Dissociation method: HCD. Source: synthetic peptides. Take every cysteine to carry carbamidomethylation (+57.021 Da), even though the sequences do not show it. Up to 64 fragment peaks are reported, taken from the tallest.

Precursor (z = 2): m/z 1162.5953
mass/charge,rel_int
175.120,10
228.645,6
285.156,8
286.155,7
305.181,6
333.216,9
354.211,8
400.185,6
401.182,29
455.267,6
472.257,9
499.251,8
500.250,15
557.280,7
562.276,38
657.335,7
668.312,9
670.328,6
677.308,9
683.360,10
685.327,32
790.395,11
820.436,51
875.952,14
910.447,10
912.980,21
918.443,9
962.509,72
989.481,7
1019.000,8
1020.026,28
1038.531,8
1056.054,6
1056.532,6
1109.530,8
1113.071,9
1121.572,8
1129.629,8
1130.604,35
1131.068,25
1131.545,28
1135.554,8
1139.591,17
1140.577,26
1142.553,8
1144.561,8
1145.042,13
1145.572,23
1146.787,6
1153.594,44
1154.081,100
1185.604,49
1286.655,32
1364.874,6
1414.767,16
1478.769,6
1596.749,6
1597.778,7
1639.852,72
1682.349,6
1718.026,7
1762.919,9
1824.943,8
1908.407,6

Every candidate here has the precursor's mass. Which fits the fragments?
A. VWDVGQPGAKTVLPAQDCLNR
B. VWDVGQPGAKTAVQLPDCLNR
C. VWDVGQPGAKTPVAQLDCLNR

Candidate C, VWDVGQPGAKTPVAQLDCLNR.

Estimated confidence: very strong
Assignments:
175.120,y1+
285.156,internal VGQ
286.155,b2+
400.185,internal DVGQ
401.182,b3+
472.257,a4+
500.250,b4+
557.280,b5+
562.276,y4+
657.335,a6+
668.312,b6-NH3+
677.308,y5+
685.327,b6+
790.395,y6+
820.436,y15++
875.952,y16-NH3++
910.447,b9+
912.980,y17++
918.443,y7+
962.509,y18++
989.481,y8+
1020.026,y19++
1038.531,b10+
1113.071,y20++
1121.572,b11-H2O+
1139.591,b11+
1153.594,precursor-H2O++
1154.081,precursor-NH3++
1185.604,y10+
1286.655,y11+
1414.767,y12+
1639.852,y15+
1762.919,b17+
1824.943,y17+